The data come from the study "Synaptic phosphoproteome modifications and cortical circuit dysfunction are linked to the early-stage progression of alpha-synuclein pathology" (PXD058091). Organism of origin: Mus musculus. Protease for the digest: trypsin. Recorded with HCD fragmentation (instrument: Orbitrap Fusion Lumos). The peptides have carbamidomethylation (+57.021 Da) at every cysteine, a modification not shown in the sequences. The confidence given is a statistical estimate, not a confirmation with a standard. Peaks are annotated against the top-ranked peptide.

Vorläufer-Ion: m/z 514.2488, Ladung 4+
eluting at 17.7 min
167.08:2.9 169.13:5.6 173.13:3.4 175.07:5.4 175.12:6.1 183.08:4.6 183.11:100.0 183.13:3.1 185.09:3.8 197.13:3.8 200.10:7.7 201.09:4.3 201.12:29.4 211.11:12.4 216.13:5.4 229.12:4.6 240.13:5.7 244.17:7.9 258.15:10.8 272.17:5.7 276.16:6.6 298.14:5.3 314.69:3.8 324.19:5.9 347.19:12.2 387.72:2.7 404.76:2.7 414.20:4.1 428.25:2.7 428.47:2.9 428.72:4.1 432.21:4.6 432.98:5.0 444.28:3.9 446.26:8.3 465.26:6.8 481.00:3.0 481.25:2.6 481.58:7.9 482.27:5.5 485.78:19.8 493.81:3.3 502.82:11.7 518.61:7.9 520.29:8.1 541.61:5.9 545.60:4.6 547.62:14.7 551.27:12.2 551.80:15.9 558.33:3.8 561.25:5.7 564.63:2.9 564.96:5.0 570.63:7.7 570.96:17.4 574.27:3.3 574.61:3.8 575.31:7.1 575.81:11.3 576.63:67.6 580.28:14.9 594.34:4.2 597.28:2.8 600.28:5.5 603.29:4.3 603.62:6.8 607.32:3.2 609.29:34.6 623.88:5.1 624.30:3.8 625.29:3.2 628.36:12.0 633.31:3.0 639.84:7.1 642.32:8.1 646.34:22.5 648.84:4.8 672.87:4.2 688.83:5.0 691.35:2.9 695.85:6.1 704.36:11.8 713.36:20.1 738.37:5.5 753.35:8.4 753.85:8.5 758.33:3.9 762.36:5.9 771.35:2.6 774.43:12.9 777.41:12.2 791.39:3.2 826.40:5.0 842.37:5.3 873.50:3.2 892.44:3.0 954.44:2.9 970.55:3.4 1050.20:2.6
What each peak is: y2 at 276.16, y3 at 347.19, y4 at 446.26, y5 at 575.31, y6 at 646.34, y7 at 774.43, y7²⁺ at 387.72, y8 at 873.50, y9 at 970.55, y9²⁺ at 485.78, y9³⁺ at 324.19, y11²⁺ at 633.31, y13²⁺ at 762.36, y14²⁺ at 826.40, y14³⁺ at 551.27, y15³⁺ at 580.28, y16³⁺ at 609.29, y17³⁺ at 642.32, b2 at 229.12, b17²⁺ at 954.44, y2-H2O at 258.15, y4-H2O at 428.25, y10-H3PO4²⁺ at 520.29, y11-H2O²⁺ at 624.30, y12-H3PO4²⁺ at 648.84, y12-H2O²⁺ at 688.83, y13-H3PO4²⁺ at 713.36, y13-H2O²⁺ at 753.35, y13-NH3²⁺ at 753.85, y14-H3PO4²⁺ at 777.41, b2-H2O at 211.11, b3-H2O at 298.14, b7-H2O at 771.35, b13-H3PO4²⁺ at 691.35, a2 at 201.12, internal-SSKE at 432.21
Potential peptides:
* EVSSKEEQS(+79.97)PVKAEVAEK | confident
Chemical formula: C83H141N22O36P
Intensity explained: 39%
Backbone bonds with an ion: 15 of 17
Source protein: Microtubule-associated protein 1B (Map1b, P14873)
Species: Mus musculus